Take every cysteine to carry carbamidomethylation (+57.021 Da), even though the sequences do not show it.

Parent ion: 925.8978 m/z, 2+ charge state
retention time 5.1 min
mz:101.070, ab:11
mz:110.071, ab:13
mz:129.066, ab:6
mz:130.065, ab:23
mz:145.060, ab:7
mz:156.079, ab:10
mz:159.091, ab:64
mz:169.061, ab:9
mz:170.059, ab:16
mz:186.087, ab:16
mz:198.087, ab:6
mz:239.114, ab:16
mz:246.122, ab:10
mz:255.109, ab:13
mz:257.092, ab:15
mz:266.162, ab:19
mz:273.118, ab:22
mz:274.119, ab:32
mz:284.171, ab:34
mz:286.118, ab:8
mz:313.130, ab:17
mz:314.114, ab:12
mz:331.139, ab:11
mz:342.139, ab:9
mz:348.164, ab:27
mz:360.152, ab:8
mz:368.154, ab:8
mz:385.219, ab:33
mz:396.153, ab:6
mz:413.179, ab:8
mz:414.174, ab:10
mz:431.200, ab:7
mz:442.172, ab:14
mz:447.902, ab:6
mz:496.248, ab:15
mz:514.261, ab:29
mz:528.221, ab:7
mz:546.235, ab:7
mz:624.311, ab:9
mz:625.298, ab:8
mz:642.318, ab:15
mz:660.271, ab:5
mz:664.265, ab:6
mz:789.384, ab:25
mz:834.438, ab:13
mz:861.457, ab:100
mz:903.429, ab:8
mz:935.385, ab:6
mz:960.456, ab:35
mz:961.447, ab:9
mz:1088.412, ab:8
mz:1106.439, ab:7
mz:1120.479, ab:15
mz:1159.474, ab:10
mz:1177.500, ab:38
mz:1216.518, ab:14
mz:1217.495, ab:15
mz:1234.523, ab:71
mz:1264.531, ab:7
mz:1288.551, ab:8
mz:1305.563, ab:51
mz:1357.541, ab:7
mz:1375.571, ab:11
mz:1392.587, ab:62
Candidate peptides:
1) WSGQSAGGCGNFQETHK - near certain
Modified residues: only the fixed ones
Molecular formula: C77H111N25O27S
Calculated monoisotopic mass: 1849.7802 Da
Precursor mass error: +0.5 ppm
Explained intensity: 70%
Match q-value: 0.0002
Neutral mass: 1849.781 Da
Labelled peaks:
mz:101.070, ab:11, assignment:immonium Q
mz:110.071, ab:13, assignment:immonium H
mz:129.066, ab:6, assignment:int AG
mz:130.065, ab:23, assignment:unknown
mz:145.060, ab:7, assignment:int SG
mz:156.079, ab:10, assignment:unknown
mz:159.091, ab:64, assignment:immonium W
mz:169.061, ab:9, assignment:unknown
mz:170.059, ab:16, assignment:unknown
mz:186.087, ab:16, assignment:int GQ
mz:198.087, ab:6, assignment:unknown
mz:239.114, ab:16, assignment:int TH
mz:246.122, ab:10, assignment:a2+
mz:255.109, ab:13, assignment:int SGQ-H2O
mz:257.092, ab:15, assignment:unknown
mz:266.162, ab:19, assignment:y2-H2O+
mz:273.118, ab:22, assignment:int SGQ
mz:274.119, ab:32, assignment:b2+
mz:284.171, ab:34, assignment:y2+
mz:286.118, ab:8, assignment:unknown
mz:313.130, ab:17, assignment:b3-H2O+
mz:314.114, ab:12, assignment:unknown
mz:331.139, ab:11, assignment:b3+
mz:342.139, ab:9, assignment:unknown
mz:348.164, ab:27, assignment:unknown
mz:360.152, ab:8, assignment:int SGQS
mz:368.154, ab:8, assignment:int ETH
mz:385.219, ab:33, assignment:y3+
mz:396.153, ab:6, assignment:unknown
mz:413.179, ab:8, assignment:unknown
mz:414.174, ab:10, assignment:unknown
mz:431.200, ab:7, assignment:unknown
mz:442.172, ab:14, assignment:b4-NH3+
mz:447.902, ab:6, assignment:unknown
mz:496.248, ab:15, assignment:y4-H2O+
mz:514.261, ab:29, assignment:y4+
mz:528.221, ab:7, assignment:b5-H2O+
mz:546.235, ab:7, assignment:b5+
mz:624.311, ab:9, assignment:y5-H2O+
mz:625.298, ab:8, assignment:y5-NH3+
mz:642.318, ab:15, assignment:y5+
mz:660.271, ab:5, assignment:unknown
mz:664.265, ab:6, assignment:unknown
mz:789.384, ab:25, assignment:y6+
mz:834.438, ab:13, assignment:unknown
mz:861.457, ab:100, assignment:unknown
mz:903.429, ab:8, assignment:y7+
mz:935.385, ab:6, assignment:unknown
mz:960.456, ab:35, assignment:y8+
mz:961.447, ab:9, assignment:unknown
mz:1088.412, ab:8, assignment:unknown
mz:1106.439, ab:7, assignment:unknown
mz:1120.479, ab:15, assignment:y9+
mz:1159.474, ab:10, assignment:unknown
mz:1177.500, ab:38, assignment:y10+
mz:1216.518, ab:14, assignment:y11-H2O+
mz:1217.495, ab:15, assignment:y11-NH3+
mz:1234.523, ab:71, assignment:y11+
mz:1264.531, ab:7, assignment:unknown
mz:1288.551, ab:8, assignment:y12-NH3+
mz:1305.563, ab:51, assignment:y12+
mz:1357.541, ab:7, assignment:unknown
mz:1375.571, ab:11, assignment:y13-NH3+
mz:1392.587, ab:62, assignment:y13+

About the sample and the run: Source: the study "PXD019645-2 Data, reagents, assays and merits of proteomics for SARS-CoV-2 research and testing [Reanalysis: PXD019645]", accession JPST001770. enzyme=trypsin. Spectrometer: Orbitrap Fusion Lumos.